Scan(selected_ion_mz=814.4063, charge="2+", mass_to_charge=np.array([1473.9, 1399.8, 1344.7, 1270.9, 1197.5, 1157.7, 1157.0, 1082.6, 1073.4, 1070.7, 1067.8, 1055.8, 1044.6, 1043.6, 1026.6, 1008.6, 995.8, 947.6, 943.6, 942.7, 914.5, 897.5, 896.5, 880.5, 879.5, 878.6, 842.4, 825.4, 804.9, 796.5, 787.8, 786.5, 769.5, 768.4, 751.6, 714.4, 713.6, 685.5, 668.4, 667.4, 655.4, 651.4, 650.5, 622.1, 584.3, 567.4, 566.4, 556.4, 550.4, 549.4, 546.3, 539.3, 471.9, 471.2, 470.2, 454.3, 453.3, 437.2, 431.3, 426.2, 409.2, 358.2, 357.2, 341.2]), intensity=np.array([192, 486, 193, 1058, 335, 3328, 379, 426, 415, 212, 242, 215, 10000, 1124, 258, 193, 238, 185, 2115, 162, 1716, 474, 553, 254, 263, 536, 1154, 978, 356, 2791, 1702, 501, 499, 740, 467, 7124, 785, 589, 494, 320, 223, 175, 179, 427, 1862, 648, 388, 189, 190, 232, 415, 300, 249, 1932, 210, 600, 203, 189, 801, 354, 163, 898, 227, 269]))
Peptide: NNELITTQPADFEK(+8) (high)
Modifications: a heavy SILAC label on K14 | Elemental formula: C64[13C]6H110N16[15N]2O26 | Intensity explained: 73% | Backbone bonds with an ion: 10 of 13 | Species: Staphylococcus aureus
Assignments: b3-17 341.2, b3 358.2, y3 431.3, b4-18 453.3, b4-17 454.3, b4 471.2, y4 546.3, b5-18 566.4, b5-17 567.4, b5 584.3, b6-18 667.4, b6-17 668.4, b6 685.5, y6 714.4, b7-18 768.4, b7 786.5, y7-17 825.4, y7 842.4, b8-18 896.5, b8 914.5, y8 943.6, y9-18 1026.6, y9 1044.6, b10 1082.6, y10 1157.7, b11 1197.5, y11 1270.9, b12 1344.7, y12 1399.8

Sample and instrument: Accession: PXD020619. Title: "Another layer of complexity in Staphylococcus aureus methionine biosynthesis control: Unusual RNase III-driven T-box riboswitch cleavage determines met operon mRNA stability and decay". This sample is of Staphylococcus aureus subsp. aureus str. Newman origin. The sample: strain: Newman; material: cells; medium: chemically defined medium without methionine; treatment: methionine addition after methionine deprivation; dose: 10 mM methionine. The digesting enzyme was trypsin. Fragment masses are of low resolution, good to about 0.5 m/z.